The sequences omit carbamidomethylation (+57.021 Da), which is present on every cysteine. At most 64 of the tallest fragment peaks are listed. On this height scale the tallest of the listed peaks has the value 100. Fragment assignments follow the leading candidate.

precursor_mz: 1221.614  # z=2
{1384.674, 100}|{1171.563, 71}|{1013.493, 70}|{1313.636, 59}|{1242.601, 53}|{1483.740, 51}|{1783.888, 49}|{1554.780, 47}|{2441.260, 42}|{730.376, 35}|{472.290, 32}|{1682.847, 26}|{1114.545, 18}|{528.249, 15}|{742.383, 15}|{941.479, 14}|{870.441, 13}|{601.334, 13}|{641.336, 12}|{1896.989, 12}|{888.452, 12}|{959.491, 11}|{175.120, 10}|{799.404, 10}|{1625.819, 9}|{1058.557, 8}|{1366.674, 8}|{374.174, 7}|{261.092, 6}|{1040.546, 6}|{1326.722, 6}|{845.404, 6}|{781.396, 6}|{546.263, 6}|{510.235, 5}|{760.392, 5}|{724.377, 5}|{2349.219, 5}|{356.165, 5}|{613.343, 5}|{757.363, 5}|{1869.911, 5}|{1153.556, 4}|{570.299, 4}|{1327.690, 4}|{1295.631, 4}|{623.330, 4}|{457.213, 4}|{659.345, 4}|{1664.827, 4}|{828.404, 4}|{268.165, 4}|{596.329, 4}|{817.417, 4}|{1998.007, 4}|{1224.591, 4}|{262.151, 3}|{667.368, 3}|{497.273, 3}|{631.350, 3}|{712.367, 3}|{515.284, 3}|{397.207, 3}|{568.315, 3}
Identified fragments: 175.120 y1; 262.151 y2; 472.290 y4; 601.334 y5; 730.376 y6; 845.404 y7; 1013.493 y9; 1114.545 y10; 1171.563 y11; 1242.601 y12; 1313.636 y13; 1384.674 y14; 1483.740 y15; 742.383 y15++; 1554.780 y16; 1625.819 y17; 1682.847 y18; 1783.888 y19; 1896.989 y20; 1998.007 y21; 261.092 b2; 374.174 b3; 546.263 b5; 659.345 b6; 760.392 b7; 817.417 b8; 888.452 b9; 959.491 b10; 1058.557 b11; 712.367 y6-H2O; 1153.556 y11-H2O; 1224.591 y12-H2O; 1295.631 y13-H2O; 1366.674 y14-H2O; 1664.827 y18-H2O; 356.165 b3-H2O; 528.249 b5-H2O; 641.336 b6-H2O; 799.404 b8-H2O; 870.441 b9-H2O; 941.479 b10-H2O; 1040.546 b11-H2O; 631.350 a6
Potential peptides: {"EMLATLTGAAVAAAGTPADEEPISR": "almost certain"}
Calculated mass: 2441.2108 Da | Explained intensity: 87% | Backbone bonds with an ion: 21 of 24 | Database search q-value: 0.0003 | Neutral mass: 2441.213 Da

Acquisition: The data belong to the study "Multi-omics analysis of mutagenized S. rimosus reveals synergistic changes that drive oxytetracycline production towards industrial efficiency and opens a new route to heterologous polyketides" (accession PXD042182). The origin of the sample is Streptomyces rimosus subsp. rimosus. Multi-omics comparison of wild-type Streptomyces rimosus with a classical-mutagenesis oxytetracycline hyperproducer, and a derivative in which the oxytetracycline cluster was deleted, grown in mannitol minimal medium. Label-free proteomes were taken during the oxytetracycline production phase (24 h) in biological triplicates. The runs here are MaxQuant peak-list partitions that each contain spectra from all samples. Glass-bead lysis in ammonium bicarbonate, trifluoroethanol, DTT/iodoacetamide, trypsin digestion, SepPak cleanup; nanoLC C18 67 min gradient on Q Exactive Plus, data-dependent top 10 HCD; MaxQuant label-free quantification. Sample details: material: cells. Digestion was done with trypsin. These are deconvoluted peaks, so an ion of higher charge, the precursor included, can appear at its 1+ m/z.